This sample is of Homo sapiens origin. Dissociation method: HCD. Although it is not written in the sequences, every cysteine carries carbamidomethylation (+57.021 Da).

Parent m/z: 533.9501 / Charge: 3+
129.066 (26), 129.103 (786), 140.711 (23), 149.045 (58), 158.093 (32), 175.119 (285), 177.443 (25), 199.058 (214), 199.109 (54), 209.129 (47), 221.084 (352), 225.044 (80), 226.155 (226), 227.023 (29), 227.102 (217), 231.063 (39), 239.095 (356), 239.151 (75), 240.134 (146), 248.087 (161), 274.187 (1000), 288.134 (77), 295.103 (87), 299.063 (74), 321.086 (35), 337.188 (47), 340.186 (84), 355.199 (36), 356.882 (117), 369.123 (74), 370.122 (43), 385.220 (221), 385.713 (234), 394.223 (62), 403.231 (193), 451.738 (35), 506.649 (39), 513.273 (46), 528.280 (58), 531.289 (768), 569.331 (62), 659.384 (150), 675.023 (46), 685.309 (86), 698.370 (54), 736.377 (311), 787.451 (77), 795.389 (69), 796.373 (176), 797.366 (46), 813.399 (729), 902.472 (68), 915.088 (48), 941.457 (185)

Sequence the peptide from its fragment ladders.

The precursor at m/z 533.9501, charge 3+, has a neutral mass of 1598.828 Da.

Here is the y series, read from the C-terminus and starting from water plus a proton (19.018):
y1 175.119: +156.101 = R
y2 274.187: +99.068 = V
y3 403.231: +129.044 = E
y4 531.289: +128.058 = Q
y5 659.384: +128.095 = K
y6 787.451: +128.067 = Q
y7 902.472: +115.021 = D
MH+ - last y ion: 697.36 = a gap of unknown composition

From a start of one proton (1.007), the b ions read from the N-terminal end:
b2 226.155: +225.148 = a gap that fits K + P (order open)
b3 355.199: +129.044 = E
b5 569.331: +214.132 = a gap that fits L/I + T (order open)
b6 698.370: +129.039 = E
b7 813.399: +115.029 = D
b8 941.457: +128.058 = Q

From these steps alone: <gap 225.148>E<gap 214.132>EDQKQEVR.

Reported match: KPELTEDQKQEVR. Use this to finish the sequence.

225.148 = KP (calculated 225.148)
214.132 = LT (calculated 214.132)
The peptide's calculated mass is 1598.826 Da.

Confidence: high
Fragment annotation: {"158.09": "y1-NH3", "175.12": "y1", "199.11": "internal PE-CO", "209.13": "b2-NH3", "226.16": "b2", "227.10": "internal PE", "274.19": "y2", "337.19": "b3-H2O", "340.19": "internal PEL", "355.20": "b3", "385.22": "y3-H2O", "385.71": "y6-NH3 2+", "394.22": "y6 2+", "403.23": "y3", "451.74": "y7 2+", "513.27": "y4-H2O", "528.28": "precursor-NH3 3+", "531.29": "y4", "569.33": "b5", "659.38": "y5", "685.31": "internal PELTED", "698.37": "b6", "736.38": "y12 2+", "787.45": "y6", "795.39": "b7-H2O", "796.37": "b7-NH3", "813.40": "b7", "902.47": "y7", "941.46": "b8"}